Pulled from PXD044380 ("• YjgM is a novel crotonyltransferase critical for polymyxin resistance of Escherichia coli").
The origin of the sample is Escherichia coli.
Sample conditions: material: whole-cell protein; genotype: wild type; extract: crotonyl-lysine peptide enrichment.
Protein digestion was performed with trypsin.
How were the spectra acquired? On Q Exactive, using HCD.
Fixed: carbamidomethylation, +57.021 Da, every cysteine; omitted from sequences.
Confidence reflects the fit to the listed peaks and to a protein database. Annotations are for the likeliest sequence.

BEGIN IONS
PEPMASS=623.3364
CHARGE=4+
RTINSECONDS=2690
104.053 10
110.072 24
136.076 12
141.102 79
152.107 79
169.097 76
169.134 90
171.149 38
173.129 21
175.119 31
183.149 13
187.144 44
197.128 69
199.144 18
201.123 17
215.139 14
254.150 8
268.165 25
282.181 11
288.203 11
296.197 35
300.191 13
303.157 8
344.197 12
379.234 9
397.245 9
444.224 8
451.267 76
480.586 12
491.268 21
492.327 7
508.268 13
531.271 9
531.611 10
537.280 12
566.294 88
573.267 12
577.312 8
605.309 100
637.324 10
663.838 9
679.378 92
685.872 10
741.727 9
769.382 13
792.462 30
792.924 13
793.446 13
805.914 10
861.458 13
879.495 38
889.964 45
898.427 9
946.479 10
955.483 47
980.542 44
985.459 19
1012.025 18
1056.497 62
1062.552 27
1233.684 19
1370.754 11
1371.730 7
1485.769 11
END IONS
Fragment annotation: 175.119 y1 +R, 288.203 y2 +I, 451.267 y3 +Y, 566.294 y4 +D, 679.378 y5 +L, 792.462 y6 +L, 879.495 y7 +S, 980.542 y8 +T, 1233.684 y10 +GK(+68.03), 1370.754 y11 +H, 685.872 y11^2, 1485.769 y12 +D, 792.924 y13^2 +V, 861.458 y14^2 +H, 889.964 y15^2 +G, 955.483 y16^2 +M, 637.324 y16^3, 1012.025 y17^2 +I, 1062.552 y18^2 +T, 741.727 y19^3 +V, 169.097 b2 +AP, 268.165 b3 +V, 946.479 y16-H2O^2, 141.102 a2, 169.134 internal PV-CO, 171.149 internal VV-CO, 173.129 internal VT-CO, 187.144 internal TI-CO, 197.128 internal PV, 199.144 internal VV, 201.123 internal VT, 215.139 internal TI, 254.150 internal GK(+68.03), 282.181 internal VVT-H2O, 296.197 internal PVV, 300.191 internal VVT, 397.245 internal PVVT, 104.053 immonium M, 110.072 immonium H, 136.076 immonium Y
Proposed peptides:
1) APVVTIMGHVDHGK(+68.03)TSLLDYIR (0.99)
Modified residues: crotonylation on K14
Error: +2.6 ppm
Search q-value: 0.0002
Precursor neutral mass: 2489.316 Da